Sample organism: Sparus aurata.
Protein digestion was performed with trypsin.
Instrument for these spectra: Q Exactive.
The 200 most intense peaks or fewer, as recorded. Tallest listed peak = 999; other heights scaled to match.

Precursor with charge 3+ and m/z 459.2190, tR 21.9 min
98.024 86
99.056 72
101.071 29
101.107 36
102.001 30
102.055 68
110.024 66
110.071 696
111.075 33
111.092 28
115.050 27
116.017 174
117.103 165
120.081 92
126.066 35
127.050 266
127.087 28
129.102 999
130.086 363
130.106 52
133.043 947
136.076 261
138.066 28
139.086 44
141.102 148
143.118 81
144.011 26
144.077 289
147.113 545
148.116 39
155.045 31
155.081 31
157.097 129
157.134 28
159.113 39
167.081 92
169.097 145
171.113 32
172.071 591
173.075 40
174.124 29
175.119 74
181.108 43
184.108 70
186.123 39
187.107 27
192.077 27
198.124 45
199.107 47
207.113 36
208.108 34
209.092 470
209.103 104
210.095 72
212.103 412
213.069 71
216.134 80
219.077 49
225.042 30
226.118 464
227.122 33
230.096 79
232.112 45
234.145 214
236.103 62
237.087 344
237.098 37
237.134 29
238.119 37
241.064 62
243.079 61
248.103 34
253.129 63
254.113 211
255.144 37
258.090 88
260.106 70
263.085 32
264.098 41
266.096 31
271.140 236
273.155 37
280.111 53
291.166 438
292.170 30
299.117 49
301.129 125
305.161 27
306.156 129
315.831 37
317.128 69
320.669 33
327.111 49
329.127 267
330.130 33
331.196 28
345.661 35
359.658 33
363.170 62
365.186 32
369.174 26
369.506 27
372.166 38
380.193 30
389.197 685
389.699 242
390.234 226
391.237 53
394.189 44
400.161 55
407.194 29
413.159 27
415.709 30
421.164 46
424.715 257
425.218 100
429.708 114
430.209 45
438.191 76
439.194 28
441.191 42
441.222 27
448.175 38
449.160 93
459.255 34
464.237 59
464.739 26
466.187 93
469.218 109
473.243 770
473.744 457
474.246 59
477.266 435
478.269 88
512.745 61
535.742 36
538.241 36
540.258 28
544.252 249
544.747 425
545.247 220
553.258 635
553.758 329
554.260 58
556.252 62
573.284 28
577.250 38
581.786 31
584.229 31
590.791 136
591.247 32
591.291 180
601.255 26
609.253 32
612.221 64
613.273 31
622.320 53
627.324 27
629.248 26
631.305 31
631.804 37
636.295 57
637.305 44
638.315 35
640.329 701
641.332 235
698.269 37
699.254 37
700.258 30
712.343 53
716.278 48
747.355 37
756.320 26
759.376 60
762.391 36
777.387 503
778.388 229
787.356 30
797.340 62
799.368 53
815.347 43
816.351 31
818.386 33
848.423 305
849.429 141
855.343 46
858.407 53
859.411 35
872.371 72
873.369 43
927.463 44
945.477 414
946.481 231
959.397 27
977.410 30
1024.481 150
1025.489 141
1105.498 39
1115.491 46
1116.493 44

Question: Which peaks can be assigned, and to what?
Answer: y1 +K = 147.11 | y2 +S = 234.15 | y3 +G = 291.17 | y4 +V = 390.23 | y5 +S = 477.27 | y6 +Y = 640.33 | y6^2+ = 320.67 | y7 +H = 777.39 | y7^2+ = 389.20 | y8 +A = 848.42 | y8^2+ = 424.72 | y9 +P = 945.48 | y9^2+ = 473.24 | y10 +C(+57.02) = 1105.50 | y10^2+ = 553.26 | y10^3+ = 369.17 | y12^2+ +GV = 631.31 | b2 +NG = 172.07 | b3 +V = 271.14 | y1-H2O = 129.10 | y1-NH3 = 130.09 | y2-H2O = 216.13 | y3-H2O = 273.16 | y4-NH3^2+ = 187.11 | y6-H2O = 622.32 | y7-H2O = 759.38 | y7-H2O^2+ = 380.19 | y8-H2O^2+ = 415.71 | y9-H2O = 927.46 | y9-H2O^2+ = 464.24 | y10-H2O^2+ = 544.25 | y10-NH3^2+ = 544.75 | b2-NH3 = 155.05 | b3-H2O = 253.13 | b3-NH3 = 254.11 | b4-H2O = 413.16 | b7-H2O^2+ = 359.66 | b8-H2O^2+ = 441.19 | a2 = 144.08 | int. PA-CO = 141.10 | int. GV = 157.10 | int. PA = 169.10 | int. AH-CO = 181.11 | int. AH = 209.10 | int. C(+57.02)P-CO = 230.10 | int. VC(+57.02)-CO = 232.11 | int. C(+57.02)P = 258.09 | int. VC(+57.02) = 260.11 | int. HY = 301.13 | int. PAH = 306.16 | int. GVC(+57.02) = 317.13 | int. C(+57.02)PA = 329.13 | int. AHY = 372.17 | int. YSVG = 407.19 | int. C(+57.02)PAH = 466.19 | int. PAHY = 469.22 | int. PAHYS = 556.25 | Imm-K = 101.11 | Imm-H = 110.07 | Imm-C(cam) = 133.04 | Imm-Y = 136.08 | Imm-H 13C = 111.08 | y1-H2O 13C = 130.11 | y1 13C = 148.12 | b2 13C = 173.08 | y3 13C = 292.17 | int. C(+57.02)PA 13C = 330.13 | y10^3+ 13C = 369.51 | y7^2+ 13C = 389.70 | y4 13C = 391.24 | y8^2+ 13C = 425.22 | y9-H2O^2+ 13C = 464.74 | y9^2+ 13C = 473.74 | y9^2+ 13C2 = 474.25 | y5 13C = 478.27 | y10-NH3^2+ 13C = 545.25 | y10^2+ 13C = 553.76 | y10^2+ 13C2 = 554.26 | y12^2+ 13C = 631.80 | y6 13C = 641.33 | y7 13C = 778.39 | y8 13C = 849.43 | y9 13C = 946.48

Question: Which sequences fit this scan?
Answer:
1) NGVC(+57.02)PAHYSVGSK (99%)